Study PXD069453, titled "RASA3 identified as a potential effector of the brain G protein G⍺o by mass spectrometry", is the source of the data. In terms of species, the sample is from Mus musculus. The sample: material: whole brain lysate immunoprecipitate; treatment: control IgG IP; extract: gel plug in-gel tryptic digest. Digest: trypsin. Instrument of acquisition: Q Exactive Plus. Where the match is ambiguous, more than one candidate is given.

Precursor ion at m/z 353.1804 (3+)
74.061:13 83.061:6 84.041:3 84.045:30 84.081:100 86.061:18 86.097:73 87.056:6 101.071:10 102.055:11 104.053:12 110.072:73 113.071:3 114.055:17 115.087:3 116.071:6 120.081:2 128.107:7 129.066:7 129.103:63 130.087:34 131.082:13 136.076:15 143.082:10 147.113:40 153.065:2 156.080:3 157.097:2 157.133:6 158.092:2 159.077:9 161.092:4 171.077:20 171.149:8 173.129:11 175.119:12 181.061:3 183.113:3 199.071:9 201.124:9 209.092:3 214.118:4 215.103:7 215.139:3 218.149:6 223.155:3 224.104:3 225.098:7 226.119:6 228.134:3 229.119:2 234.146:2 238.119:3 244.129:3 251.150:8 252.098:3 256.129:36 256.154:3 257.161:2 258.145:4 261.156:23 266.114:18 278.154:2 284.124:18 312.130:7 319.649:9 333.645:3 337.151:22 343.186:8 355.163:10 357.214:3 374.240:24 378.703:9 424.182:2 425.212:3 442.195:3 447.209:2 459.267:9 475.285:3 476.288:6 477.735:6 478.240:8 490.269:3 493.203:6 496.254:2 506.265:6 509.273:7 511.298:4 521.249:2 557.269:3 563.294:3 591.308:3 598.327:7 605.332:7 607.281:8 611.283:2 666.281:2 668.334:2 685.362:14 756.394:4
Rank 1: (ac)-ATSASSHLNK
Confidence: almost certain, 99%
Elemental formula: C43H72N14O17; Error: -0.6 ppm; Share of listed intensity explained: 59%; Backbone bonds with an ion: 9 of 9; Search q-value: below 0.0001; From protein: Glutamine synthetase (Glul, P15105); Organism: Mus musculus; Neutral mass: 1056.519 Da
Annotation:
* 74.061 = y1 2+
* 84.081 = Imm-K-NH3
* 86.061 = a1
* 86.097 = Imm-L/I
* 87.056 = Imm-N
* 110.072 = Imm-H
* 114.055 = b1
* 129.103 = y1-H2O
* 130.087 = y1-NH3
* 131.082 = y2 2+
* 147.113 = y1
* 159.077 = int. SA
* 215.103 = b2
* 223.155 = int. HL-CO
* 225.098 = int. SH
* 228.134 = int. LN
* 244.129 = y2-NH3
* 251.150 = int. HL
* 256.154 = y4 2+
* 261.156 = y2
* 284.124 = b3-H2O
* 312.130 = int. SSH
* 333.645 = b7-H2O 2+
* 343.186 = y6 2+
* 355.163 = b4-H2O
* 357.214 = y3-NH3
* 374.240 = y3
* 378.703 = y7 2+
* 425.212 = int. SSHL
* 442.195 = b5-H2O
* 447.209 = b9-H2O 2+
* 511.298 = y4
* 598.327 = y5
* 666.281 = b7-H2O
* 668.334 = y6-NH3
* 685.362 = y6
* 756.394 = y7